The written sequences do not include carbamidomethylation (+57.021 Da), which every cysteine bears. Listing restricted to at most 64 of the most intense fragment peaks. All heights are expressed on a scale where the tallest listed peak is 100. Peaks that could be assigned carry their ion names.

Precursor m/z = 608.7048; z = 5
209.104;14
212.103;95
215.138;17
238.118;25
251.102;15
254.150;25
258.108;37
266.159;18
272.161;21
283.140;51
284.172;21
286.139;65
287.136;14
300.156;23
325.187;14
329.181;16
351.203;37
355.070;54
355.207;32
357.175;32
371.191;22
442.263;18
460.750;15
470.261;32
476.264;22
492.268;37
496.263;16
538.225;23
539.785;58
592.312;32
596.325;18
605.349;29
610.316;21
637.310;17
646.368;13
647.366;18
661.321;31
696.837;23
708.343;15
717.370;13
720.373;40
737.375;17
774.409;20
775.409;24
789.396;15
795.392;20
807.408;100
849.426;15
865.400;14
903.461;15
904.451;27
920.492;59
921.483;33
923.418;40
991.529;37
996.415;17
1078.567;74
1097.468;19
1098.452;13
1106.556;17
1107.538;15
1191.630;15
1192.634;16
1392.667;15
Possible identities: unidentified
Precursor neutral mass: 3038.488 Da

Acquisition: Taxonomy: Homo sapiens. Wound fluid proteins separated by gel; gel regions excised, reduced, alkylated, in-gel trypsin digested; retention time peptide standards spiked; nano-LC with trap column, 90 min gradient; Q Exactive HF data-dependent acquisition, label-free. The sample: material: wound fluid; clinical group: fingertip amputation wound; treatment: silicone finger cap. Proteins were cut into peptides with trypsin. Data acquired on Q Exactive HF.